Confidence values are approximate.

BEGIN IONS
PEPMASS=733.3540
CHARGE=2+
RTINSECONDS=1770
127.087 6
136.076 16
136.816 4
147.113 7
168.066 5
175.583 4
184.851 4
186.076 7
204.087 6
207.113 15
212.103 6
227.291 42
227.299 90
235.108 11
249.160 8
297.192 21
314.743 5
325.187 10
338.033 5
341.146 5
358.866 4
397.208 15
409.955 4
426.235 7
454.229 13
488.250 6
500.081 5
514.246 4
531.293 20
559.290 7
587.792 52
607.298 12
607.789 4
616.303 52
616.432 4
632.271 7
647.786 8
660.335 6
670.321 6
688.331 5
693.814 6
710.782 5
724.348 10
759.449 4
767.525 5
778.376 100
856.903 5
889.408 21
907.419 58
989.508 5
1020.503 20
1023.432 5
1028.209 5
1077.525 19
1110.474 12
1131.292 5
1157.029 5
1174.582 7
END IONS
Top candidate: AYGPGIEP(ox)TGNM(ox)VK (70%)
Fragment matches: Y immonium (136.076); y1+ (147.113); a2+ (207.113); int GPG (212.103); b2+ (235.108); int GPGI (325.187); int PGIE (397.208); a6+ (531.293); b6+ (559.290); y11++ (587.792); y12-H2O++ (607.298); y12-NH3++ (607.789); y12++ (616.303); int P(ox)TGNM(ox)V (632.271); a7+ (660.335); b7-H2O+ (670.321); b7+ (688.331); precursor-H2O++ (724.348); y7+ (778.376); y8-H2O+ (889.408); y8+ (907.419); y9+ (1020.503); y10+ (1077.525); y11+ (1174.582)

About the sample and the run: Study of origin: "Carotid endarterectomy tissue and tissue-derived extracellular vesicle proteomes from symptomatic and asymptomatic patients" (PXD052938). The sample comes from Homo sapiens. The digesting enzyme was trypsin. These are HCD spectra acquired on Orbitrap Exploris 480.